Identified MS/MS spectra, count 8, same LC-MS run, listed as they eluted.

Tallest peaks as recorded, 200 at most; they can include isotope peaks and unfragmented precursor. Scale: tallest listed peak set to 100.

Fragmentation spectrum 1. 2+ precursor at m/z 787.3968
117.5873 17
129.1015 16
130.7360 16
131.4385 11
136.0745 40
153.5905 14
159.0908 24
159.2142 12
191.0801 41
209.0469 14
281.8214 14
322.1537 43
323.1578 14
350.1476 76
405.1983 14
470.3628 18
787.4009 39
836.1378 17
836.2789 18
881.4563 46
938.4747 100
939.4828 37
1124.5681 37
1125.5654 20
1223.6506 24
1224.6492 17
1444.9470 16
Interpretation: YWVSVGPSQVHASR picked at isotope +1 - very likely, 90%
Cleavages seen: 4 of 13
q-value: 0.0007
From protein: DUF3422 domain-containing protein (NITMOv2_3590, A0A0K2GH96)
Residues whose order the peaks leave open: Y1-W2, S4-V5, P7-R14
Labelled peaks: 136.0745 Imm-Y, 159.0908 Imm-W, 322.1537 a2, 323.1578 a2 isotope, 350.1476 b2, 881.4563 y8, 938.4747 y9, 939.4828 y9 isotope, 1124.5681 y11, 1125.5654 y11 isotope, 1223.6506 y12, 1224.6492 y12 isotope

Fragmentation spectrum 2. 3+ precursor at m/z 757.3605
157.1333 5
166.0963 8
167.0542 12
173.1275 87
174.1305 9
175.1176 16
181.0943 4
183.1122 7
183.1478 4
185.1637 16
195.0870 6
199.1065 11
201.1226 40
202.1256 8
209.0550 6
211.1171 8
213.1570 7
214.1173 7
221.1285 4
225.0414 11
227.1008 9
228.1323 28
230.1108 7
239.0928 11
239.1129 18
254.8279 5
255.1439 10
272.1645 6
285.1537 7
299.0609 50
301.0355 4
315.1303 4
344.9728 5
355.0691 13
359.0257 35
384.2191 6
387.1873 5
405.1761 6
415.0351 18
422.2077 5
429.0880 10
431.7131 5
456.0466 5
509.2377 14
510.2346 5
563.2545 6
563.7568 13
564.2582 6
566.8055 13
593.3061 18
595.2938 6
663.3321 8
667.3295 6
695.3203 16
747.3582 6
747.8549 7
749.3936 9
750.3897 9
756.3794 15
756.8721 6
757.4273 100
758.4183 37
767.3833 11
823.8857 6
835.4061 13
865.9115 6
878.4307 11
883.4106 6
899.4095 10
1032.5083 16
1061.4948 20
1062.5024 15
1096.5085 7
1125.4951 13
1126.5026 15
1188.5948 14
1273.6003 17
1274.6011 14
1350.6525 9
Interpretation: GAVFTFAADHGVAM(ox)EGVSAYPR picked at isotope +1 - very likely, 90%
Cleavages seen: 10 of 21
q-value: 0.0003
From protein: Nicotinate-nucleotide--dimethylbenzimidazole phosphoribosyltransferase (cobT, A0A0K2GCC8)
Residues whose order the peaks leave open: G1-V3, F4-F6, A7-D9, G11-V12, A13-M14, G16-V17, S18-Y20
Labelled peaks: 175.1176 y1, 228.1323 b3, 255.1439 y2-NH3, 272.1645 y2, 509.2377 b10(2+), 593.3061 y5, 663.3321 y13-CH4SO(2+), 695.3203 y13(2+), 749.3936 y7, 823.8857 y16(2+), 878.4307 y8, 1032.5083 y10-CH4SO, 1096.5085 y10, 1188.5948 y12-CH4SO

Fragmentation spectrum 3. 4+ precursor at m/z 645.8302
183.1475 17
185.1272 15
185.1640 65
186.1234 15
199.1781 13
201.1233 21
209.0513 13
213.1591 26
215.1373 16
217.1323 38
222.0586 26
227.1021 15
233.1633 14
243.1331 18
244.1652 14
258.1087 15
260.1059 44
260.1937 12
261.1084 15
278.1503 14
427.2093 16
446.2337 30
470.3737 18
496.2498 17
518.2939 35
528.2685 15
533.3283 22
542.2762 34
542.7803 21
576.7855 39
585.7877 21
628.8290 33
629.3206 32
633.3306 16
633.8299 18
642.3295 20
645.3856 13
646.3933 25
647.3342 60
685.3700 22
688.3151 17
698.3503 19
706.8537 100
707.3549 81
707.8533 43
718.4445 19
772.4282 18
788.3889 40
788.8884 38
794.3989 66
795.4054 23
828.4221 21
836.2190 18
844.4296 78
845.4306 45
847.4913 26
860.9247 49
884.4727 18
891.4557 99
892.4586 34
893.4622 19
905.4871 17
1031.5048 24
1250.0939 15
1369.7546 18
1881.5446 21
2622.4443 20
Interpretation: TFVHHNPLHSLEYLPFEETIR picked at isotope +1 - very likely, 90%
Cleavages seen: 9 of 20
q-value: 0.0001
From protein: Probable inorganic carbon transporter subunit DabA (dabA, A0A0K2GK39)
Residues whose order the peaks leave open: T1-H4, H5-H9, F16-E17, E18-R21
Labelled peaks: 186.1234 y3-H2O(2+), 201.1233 SL internal, 215.1373 TI internal, 243.1331 b4(2+), 446.2337 y7(2+), 518.2939 y4, 542.2762 b9(2+), 542.7803 b9(2+) isotope, 576.7855 b10-H2O(2+), 585.7877 b10(2+), 629.3206 y5-H2O, 633.3306 b11-H2O(2+), 633.8299 b11-NH3(2+), 642.3295 b11(2+), 698.3503 b12-NH3(2+), 706.8537 b12(2+), 707.3549 b12(2+) isotope, 707.8533 b12(2+) 2nd isotope, 788.3889 b13(2+), 788.8884 b13(2+) isotope, 794.3989 y6, 795.4054 y6 isotope, 891.4557 y7, 892.4586 y7 isotope, 893.4622 y7 2nd isotope, 1031.5048 b17(2+)

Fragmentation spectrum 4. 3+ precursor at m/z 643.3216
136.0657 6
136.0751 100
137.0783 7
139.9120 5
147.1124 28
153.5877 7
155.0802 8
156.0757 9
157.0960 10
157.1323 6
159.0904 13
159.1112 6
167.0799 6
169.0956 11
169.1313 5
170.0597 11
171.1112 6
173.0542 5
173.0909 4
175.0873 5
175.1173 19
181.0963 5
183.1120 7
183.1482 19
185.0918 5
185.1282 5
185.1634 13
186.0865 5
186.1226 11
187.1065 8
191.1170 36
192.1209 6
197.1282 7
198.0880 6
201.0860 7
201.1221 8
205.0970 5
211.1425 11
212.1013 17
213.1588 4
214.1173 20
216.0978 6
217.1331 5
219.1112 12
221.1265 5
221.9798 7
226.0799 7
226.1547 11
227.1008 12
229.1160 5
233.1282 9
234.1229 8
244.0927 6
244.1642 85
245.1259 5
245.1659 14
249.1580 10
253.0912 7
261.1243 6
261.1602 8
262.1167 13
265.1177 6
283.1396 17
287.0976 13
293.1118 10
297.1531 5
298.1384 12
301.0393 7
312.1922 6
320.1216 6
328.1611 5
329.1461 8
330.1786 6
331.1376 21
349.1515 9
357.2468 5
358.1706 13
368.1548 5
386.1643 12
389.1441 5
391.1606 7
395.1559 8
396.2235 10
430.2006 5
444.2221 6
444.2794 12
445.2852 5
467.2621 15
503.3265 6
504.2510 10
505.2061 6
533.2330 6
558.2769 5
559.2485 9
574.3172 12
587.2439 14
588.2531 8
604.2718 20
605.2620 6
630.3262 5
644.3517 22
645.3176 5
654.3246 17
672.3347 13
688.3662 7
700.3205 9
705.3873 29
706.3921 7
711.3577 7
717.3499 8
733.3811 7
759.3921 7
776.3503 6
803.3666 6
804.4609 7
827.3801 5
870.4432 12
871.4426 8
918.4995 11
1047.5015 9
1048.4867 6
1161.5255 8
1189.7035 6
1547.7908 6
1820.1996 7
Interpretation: AFGDNVLYENVNFSLPK picked at isotope +1 - near certain, 99%
Cleavages seen: 12 of 16
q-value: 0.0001
From protein: Energy-dependent translational throttle protein EttA (yjjK, A0A0K2GK24)
Residues whose order the peaks leave open: A1-F2, G3-D4, Y8-E9, N12-F13
Labelled peaks: 136.0751 Imm-Y, 137.0783 Imm-Y isotope, 147.1124 y1, 191.1170 a2, 192.1209 a2 isotope, 219.1112 b2, 226.1547 y2-H2O, 244.1642 y2, 245.1659 y2 isotope, 287.0976 GDN internal, 320.1216 FGD internal, 328.1611 NVN internal, 329.1461 DNV internal, 331.1376 NFS-H2O internal, 349.1515 NFS internal, 357.2468 y3, 386.1643 GDNV internal, 391.1606 b4, 444.2794 y4, 445.2852 y4 isotope, 505.2061 b5, 574.3172 y5-NH3, 587.2439 b6-NH3, 604.2718 b6, 688.3662 y6-NH3, 700.3205 b7-NH3, 705.3873 y6, 706.3921 y6 isotope, 717.3499 b7, 804.4609 y7, 918.4995 y8

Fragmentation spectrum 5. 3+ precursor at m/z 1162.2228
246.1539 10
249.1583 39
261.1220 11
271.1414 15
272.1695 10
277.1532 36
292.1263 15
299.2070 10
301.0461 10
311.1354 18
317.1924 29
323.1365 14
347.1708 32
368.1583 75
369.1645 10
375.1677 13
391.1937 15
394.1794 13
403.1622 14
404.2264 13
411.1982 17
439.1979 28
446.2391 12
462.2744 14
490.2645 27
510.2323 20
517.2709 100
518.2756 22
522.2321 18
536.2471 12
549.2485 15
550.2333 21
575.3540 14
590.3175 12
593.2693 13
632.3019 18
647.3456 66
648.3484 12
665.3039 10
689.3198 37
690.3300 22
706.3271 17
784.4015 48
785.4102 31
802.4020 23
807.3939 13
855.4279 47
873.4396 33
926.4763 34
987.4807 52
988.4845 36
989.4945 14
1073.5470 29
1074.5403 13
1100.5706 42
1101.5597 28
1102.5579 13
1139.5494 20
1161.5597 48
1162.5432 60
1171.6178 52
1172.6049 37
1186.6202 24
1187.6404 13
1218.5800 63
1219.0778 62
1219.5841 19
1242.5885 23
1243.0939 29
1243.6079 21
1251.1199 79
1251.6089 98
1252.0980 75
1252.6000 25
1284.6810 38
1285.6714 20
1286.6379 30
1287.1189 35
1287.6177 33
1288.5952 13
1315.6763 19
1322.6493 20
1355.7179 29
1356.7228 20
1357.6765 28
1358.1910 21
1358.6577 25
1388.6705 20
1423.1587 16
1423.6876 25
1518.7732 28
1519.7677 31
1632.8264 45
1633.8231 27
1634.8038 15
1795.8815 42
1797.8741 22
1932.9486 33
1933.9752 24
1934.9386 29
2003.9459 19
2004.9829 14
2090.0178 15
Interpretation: GYFAQAMAAAPQSGQAHYNYALALNALGDAEAAR picked at isotope +2 - near certain, 98%
Cleavages seen: 23 of 33
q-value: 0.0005
From protein: Uncharacterized protein (NITMOv2_1456, A0A0K2GAA6)
Residues whose order the peaks leave open: G1-F3, Q5-A6, P11-A16, A33-R34
Labelled peaks: 246.1539 y2, 271.1414 AQA internal, 311.1354 YF internal, 317.1924 y3, 347.1708 FAQ internal, 368.1583 b3, 369.1645 b3 isotope, 394.1794 GQAH internal, 411.1982 a4, 439.1979 b4, 446.2391 y4, 510.2323 YFAQ internal, 517.2709 y5, 518.2756 y5 isotope, 549.2485 b5-H2O, 550.2333 b5-NH3, 632.3019 y6, 689.3198 y7, 784.4015 y8-H2O, 785.4102 y8-H2O isotope, 802.4020 y8, 855.4279 y9-H2O, 873.4396 y9, 987.4807 y10, 988.4845 y10 isotope, 989.4945 y10 2nd isotope, 1100.5706 y11, 1161.5597 prec(3+), 1171.6178 y12, 1242.5885 y24-NH3(2+), 1243.0939 y24-NH3(2+) isotope, 1251.1199 y24(2+), 1284.6810 y13, 1286.6379 y25(2+), 1355.7179 y14, 1356.7228 y14 isotope, 1357.6765 y27(2+), 1388.6705 b27-H2O(2+), 1423.1587 y28(2+), 1518.7732 y15, 1519.7677 y15 isotope, 1632.8264 y16, 1633.8231 y16 isotope, 1795.8815 y17, 1932.9486 y18

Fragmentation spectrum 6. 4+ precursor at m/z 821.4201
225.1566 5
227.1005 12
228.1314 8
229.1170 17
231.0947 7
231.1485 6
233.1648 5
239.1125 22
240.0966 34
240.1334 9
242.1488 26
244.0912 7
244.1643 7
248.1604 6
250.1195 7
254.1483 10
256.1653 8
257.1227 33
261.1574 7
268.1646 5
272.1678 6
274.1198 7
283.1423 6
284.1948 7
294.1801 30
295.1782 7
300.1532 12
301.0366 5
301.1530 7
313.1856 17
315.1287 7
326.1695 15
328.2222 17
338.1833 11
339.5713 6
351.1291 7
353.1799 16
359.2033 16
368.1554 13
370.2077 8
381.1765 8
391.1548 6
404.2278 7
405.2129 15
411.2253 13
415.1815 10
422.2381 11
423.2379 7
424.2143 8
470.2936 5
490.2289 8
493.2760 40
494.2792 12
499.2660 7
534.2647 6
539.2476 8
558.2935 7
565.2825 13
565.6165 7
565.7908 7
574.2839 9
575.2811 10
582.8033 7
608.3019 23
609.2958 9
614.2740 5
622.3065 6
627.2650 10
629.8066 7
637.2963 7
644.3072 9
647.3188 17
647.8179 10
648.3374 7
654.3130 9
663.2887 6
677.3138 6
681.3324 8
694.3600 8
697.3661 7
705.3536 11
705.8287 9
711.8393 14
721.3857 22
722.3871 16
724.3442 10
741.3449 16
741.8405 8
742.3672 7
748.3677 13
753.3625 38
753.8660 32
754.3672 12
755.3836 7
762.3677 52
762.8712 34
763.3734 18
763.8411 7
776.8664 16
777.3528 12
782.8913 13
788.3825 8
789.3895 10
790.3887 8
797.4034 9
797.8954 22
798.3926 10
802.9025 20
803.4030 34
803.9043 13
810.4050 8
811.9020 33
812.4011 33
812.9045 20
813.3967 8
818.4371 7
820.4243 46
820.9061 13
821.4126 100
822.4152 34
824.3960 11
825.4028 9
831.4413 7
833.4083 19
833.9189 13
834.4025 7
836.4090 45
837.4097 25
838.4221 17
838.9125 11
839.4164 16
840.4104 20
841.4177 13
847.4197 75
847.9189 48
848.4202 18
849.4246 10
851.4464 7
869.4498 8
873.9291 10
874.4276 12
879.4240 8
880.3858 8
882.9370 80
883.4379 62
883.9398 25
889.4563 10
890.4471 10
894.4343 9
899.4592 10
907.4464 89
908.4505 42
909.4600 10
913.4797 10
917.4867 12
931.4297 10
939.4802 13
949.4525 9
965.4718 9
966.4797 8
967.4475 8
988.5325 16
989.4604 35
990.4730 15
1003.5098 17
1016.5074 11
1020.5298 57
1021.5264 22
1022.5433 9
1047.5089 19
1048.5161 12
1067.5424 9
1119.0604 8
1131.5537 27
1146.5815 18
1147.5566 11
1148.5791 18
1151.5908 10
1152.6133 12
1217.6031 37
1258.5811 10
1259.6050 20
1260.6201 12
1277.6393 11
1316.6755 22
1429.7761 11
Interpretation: VLKESQDVGHAEETVAALQQQLADLDAQFK picked at isotope +1 - near certain, 98%
Cleavages seen: 19 of 29
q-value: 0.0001
From protein: ATP-binding protein (NITMOv2_0506, A0A0K2G8N2)
Residues whose order the peaks leave open: V1-E4, S5-A11, F29-K30
Labelled peaks: 229.1170 DL internal, 231.0947 ET internal, 242.1488 LQ internal, 244.0912 QD internal, 256.1653 AAL internal, 257.1227 QQ internal, 294.1801 y2, 300.1532 LAD internal, 313.1856 ALQ internal, 315.1287 DAQ internal, 370.2077 LQQ internal, 404.2278 y3-H2O, 405.2129 y3-NH3, 415.1815 ADLD internal, 422.2381 y3, 470.2936 b4, 493.2760 y4, 494.2792 y4 isotope, 565.2825 b16(3+), 565.6165 b16(3+) isotope, 574.2839 b11-NH3(2+), 582.8033 b11(2+), 608.3019 y5, 647.3188 b12(2+), 647.8179 b12(2+) isotope, 711.8393 b13(2+), 721.3857 y6, 722.3871 y6 isotope, 753.3625 b14-H2O(2+), 753.8660 b14-H2O(2+) isotope, 754.3672 b14-H2O(2+) 2nd isotope, 762.3677 b14(2+), 762.8712 b14(2+) isotope, 763.3734 b14(2+) 2nd isotope, 802.9025 b15-H2O(2+), 803.4030 b15-H2O(2+) isotope, 803.9043 b15-H2O(2+) 2nd isotope, 811.9020 b15(2+), 812.4011 b15(2+) isotope, 812.9045 b15(2+) 2nd isotope, 836.4090 y7, 837.4097 y7 isotope, 838.9125 b16-NH3(2+), 839.4164 b16-NH3(2+) isotope, 847.4197 b16(2+), 847.9189 b16(2+) isotope, 848.4202 b16(2+) 2nd isotope, 873.9291 b17-H2O(2+), 874.4276 b17-NH3(2+), 882.9370 b17(2+), 883.4379 b17(2+) isotope, 883.9398 b17(2+) 2nd isotope, 907.4464 y8, 908.4505 y8 isotope, 909.4600 y8 2nd isotope, 939.4802 b18(2+), 1003.5098 b19(2+), 1020.5298 y9, 1021.5264 y9 isotope, 1067.5424 b20(2+), 1146.5815 b11-H2O

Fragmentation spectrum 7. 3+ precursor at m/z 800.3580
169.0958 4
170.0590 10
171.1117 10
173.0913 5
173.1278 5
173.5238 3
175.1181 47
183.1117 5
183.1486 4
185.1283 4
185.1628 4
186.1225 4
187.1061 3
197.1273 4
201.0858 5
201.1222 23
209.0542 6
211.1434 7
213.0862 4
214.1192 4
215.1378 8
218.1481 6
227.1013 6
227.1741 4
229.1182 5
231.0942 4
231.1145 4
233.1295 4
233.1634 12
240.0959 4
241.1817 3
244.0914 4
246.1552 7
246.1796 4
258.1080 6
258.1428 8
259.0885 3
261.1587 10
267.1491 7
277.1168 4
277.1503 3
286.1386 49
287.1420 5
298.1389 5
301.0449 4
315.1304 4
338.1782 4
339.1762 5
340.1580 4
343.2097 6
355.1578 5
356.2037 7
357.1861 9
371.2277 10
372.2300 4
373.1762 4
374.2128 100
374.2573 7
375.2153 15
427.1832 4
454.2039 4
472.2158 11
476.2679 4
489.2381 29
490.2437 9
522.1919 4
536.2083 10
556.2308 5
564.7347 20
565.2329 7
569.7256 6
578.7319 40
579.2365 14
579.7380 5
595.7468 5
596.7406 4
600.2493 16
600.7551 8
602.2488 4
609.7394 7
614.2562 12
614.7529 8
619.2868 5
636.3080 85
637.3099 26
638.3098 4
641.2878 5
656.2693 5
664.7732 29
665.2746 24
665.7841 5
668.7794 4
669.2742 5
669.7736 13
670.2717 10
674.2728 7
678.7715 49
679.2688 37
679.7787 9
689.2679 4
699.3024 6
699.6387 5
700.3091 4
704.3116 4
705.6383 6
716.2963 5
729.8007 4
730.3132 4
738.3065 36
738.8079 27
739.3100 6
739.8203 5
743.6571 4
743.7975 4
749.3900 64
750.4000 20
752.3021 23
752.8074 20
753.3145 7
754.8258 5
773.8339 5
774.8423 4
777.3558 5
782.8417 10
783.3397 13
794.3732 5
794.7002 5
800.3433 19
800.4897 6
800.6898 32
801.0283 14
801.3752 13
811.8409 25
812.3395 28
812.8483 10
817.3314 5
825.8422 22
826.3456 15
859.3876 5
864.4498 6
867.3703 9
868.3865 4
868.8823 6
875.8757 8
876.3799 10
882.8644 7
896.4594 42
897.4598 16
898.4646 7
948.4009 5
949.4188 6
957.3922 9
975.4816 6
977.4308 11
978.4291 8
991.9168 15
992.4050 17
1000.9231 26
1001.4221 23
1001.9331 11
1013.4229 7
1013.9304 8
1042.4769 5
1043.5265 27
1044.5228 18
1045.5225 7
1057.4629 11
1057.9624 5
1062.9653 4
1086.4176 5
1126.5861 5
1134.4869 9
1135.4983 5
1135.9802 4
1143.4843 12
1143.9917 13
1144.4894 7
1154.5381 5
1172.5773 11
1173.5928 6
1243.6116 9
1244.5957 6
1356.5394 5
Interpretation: LGDISYWGPEAEFFIFDQAR and a calcium ion in place of two protons (+37.947 Da), position not fixed by the fragments - very likely, 90%
From protein: Glutamine synthetase (glnA, A0A0K2G9R8)
Labelled peaks: 171.1117 b2, 173.0913 AE-CO internal, 173.1278 IS-CO internal, 175.1181 y1, 183.1117 IS-H2O internal, 201.0858 AE internal, 201.1222 IS internal, 229.1182 DI internal, 233.1634 FI-CO internal, 244.0914 DQ internal, 246.1552 y2, 258.1428 a3, 261.1587 FI internal, 277.1168 EF internal, 286.1386 b3, 287.1420 b3 isotope, 315.1304 DQA internal, 356.2037 y3-H2O, 357.1861 y3-NH3, 374.2128 y3, 375.2153 y3 isotope, 472.2158 y4-NH3, 489.2381 y4, 490.2437 y4 isotope, 619.2868 y5-NH3, 636.3080 y5, 637.3099 y5 isotope, 638.3098 y5 2nd isotope, 743.6571 y18(3+), 749.3900 y6, 750.4000 y6 isotope, 773.8339 y13-H2O(2+), 782.8417 y13(2+), 783.3397 y13(2+) isotope, 867.3703 y14-NH3(2+), 875.8757 y14(2+), 876.3799 y14(2+) isotope, 896.4594 y7, 897.4598 y7 isotope, 898.4646 y7 2nd isotope, 948.4009 y15-H2O(2+), 991.9168 y16-H2O(2+), 992.4050 y16-NH3(2+), 1000.9231 y16(2+), 1001.4221 y16(2+) isotope, 1043.5265 y8, 1044.5228 y8 isotope, 1045.5225 y8 2nd isotope, 1057.4629 y17(2+), 1057.9624 y17(2+) isotope, 1134.4869 y19-H2O(2+), 1143.4843 y19(2+), 1143.9917 y19(2+) isotope, 1144.4894 y19(2+) 2nd isotope, 1172.5773 y9, 1243.6116 y10, 1356.5394 b12

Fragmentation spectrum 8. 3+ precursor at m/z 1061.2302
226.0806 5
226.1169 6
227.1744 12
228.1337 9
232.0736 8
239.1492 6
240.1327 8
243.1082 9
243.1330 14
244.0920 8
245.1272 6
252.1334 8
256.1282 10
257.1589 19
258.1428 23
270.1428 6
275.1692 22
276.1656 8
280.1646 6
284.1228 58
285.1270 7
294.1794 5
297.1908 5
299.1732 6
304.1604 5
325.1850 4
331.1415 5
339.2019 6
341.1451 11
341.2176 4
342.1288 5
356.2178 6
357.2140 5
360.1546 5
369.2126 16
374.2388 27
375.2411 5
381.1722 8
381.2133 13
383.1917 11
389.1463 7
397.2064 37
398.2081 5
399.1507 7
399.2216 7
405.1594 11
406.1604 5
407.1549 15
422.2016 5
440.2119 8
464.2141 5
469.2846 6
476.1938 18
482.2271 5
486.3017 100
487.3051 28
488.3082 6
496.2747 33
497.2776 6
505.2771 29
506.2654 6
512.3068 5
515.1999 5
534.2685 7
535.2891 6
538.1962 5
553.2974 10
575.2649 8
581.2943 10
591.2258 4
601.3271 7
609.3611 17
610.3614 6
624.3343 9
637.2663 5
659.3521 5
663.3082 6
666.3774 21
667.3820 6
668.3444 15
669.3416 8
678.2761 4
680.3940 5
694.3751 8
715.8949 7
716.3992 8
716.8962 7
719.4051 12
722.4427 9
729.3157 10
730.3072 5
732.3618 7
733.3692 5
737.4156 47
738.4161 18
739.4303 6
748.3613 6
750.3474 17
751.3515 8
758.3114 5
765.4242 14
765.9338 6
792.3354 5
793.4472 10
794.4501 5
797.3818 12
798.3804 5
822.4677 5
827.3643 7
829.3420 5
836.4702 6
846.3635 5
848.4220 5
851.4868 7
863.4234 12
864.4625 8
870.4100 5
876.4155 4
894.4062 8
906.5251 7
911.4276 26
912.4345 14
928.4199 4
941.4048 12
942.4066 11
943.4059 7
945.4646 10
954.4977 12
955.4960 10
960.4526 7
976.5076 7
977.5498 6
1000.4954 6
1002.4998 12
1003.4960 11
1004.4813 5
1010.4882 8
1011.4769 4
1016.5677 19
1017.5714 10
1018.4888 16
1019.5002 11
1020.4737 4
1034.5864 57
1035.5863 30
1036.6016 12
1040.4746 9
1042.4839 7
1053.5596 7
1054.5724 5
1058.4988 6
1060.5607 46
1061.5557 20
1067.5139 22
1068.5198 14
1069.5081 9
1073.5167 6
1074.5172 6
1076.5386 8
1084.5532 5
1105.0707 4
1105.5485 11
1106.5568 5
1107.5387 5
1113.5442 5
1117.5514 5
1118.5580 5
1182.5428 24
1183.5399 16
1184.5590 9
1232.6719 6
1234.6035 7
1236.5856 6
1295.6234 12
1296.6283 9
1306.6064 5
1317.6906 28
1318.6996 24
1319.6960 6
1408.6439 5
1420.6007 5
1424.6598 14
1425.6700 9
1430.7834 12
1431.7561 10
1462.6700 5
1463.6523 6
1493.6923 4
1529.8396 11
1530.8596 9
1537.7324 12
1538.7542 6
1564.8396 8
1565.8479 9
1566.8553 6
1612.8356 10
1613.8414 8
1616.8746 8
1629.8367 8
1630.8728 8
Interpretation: GPGEVLLAPTVPGEIVIIELDGVNEYMVQK picked at isotope +2 - near certain, 99%
Cleavages seen: 21 of 29
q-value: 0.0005
From protein: TIGR00266 family protein (NITMOv2_4561, A0A0K2GJ25)
Residues whose order the peaks leave open: G1-E4, P9-V11, P12-E14, Q29-K30
Labelled peaks: 252.1334 APT-H2O internal, 257.1589 y2-H2O, 258.1428 y2-NH3, 270.1428 APT internal, 275.1692 y2, 284.1228 PGE internal, 285.1270 PGE internal isotope, 341.1451 b4, 356.2178 IIE internal, 357.2140 y3-NH3, 369.2126 APTV internal, 374.2388 y3, 375.2411 y3 isotope, 383.1917 PGEV internal, 389.1463 NEY-H2O internal, 397.2064 PGEI internal, 398.2081 PGEI internal isotope, 399.2216 GEVL internal, 407.1549 NEY internal, 422.2016 b5-H2O, 440.2119 b5, 496.2747 PGEVL internal, 497.2776 PGEVL internal isotope, 505.2771 y4, 534.2685 y9(2+), 535.2891 b6-H2O, 538.1962 NEYM internal, 553.2974 b6, 581.2943 PTVPGE internal, 609.3611 PGEVLL internal, 610.3614 PGEVLL internal isotope, 666.3774 b7, 667.3820 b7 isotope, 668.3444 y5, 669.3416 y5 isotope, 719.4051 b8-H2O, 737.4156 b8, 738.4161 b8 isotope, 797.3818 y6, 798.3804 y6 isotope, 894.4062 y7-NH3, 911.4276 y7, 912.4345 y7 isotope, 1010.4882 y8, 1016.5677 b11-H2O, 1017.5714 b11-H2O isotope, 1034.5864 b11, 1035.5863 b11 isotope, 1060.5607 prec(3+), 1067.5139 y9, 1068.5198 y9 isotope, 1182.5428 y10, 1183.5399 y10 isotope, 1295.6234 y11, 1296.6283 y11 isotope, 1317.6906 b14, 1318.6996 b14 isotope, 1319.6960 b14 2nd isotope, 1424.6598 y12, 1425.6700 y12 isotope, 1430.7834 b15, 1529.8396 b16, 1537.7324 y13

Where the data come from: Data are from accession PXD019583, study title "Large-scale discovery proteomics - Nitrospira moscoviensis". Sampled organism(s): Nitrospira moscoviensis. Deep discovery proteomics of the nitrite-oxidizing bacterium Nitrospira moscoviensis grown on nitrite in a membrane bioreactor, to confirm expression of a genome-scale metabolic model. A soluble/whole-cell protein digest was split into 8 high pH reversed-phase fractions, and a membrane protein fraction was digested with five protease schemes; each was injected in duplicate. Experimental condition: run type: fraction series; strain: M-1; genome: NZ_CP011801.1; material: cells; medium: NOB mineral salts medium with nitrite; setting: membrane bioreactor, steady state; extract: soluble protein fraction, high pH reversed-phase fractionated; fraction: high pH fraction 6. Proteins were digested with trypsin. MS used: Q Exactive.